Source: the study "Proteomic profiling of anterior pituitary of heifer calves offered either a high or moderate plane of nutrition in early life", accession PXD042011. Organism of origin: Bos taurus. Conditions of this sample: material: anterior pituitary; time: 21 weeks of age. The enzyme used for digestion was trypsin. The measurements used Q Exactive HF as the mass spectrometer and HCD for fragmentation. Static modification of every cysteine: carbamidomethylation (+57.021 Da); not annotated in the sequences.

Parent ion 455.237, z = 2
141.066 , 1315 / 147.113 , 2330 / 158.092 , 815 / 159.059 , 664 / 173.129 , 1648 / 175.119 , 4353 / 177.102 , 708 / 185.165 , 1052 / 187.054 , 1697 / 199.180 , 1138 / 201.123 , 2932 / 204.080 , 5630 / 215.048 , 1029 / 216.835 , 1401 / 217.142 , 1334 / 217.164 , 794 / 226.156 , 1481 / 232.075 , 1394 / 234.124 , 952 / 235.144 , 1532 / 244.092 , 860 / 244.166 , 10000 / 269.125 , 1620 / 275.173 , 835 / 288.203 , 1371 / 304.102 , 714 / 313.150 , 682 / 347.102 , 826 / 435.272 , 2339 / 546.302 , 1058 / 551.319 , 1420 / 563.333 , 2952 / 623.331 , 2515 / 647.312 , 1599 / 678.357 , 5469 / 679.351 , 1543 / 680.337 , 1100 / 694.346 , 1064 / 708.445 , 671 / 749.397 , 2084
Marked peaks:
* 147.113 = y1 +K
* 551.319 = y5
Putative IDs:
1) GDSVAYGLK | moderate, 70%
2) ACELFLR with an M+1 precursor | very low, 10%